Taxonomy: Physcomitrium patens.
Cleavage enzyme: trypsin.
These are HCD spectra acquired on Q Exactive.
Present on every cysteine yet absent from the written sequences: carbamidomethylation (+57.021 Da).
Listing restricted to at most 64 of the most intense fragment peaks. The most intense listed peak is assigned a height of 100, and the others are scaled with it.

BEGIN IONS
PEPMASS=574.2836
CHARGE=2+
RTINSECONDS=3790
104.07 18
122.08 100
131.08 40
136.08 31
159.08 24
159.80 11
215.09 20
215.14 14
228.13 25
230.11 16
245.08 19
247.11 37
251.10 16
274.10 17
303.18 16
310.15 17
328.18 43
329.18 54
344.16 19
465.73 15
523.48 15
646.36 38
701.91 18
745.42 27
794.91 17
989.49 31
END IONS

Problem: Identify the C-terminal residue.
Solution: Residue: arginine (R).

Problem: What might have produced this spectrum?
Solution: SADEVTLEQR
Est. probability: 0.99

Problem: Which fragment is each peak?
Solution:
a2	131.08
b2	159.08
b3	274.10
y2	303.18
y5	646.36
y6	745.42
y8	989.49

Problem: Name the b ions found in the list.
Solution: b2 and b3.

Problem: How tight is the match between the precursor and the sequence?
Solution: theoretical_mz=574.2831; error=+0.8 ppm.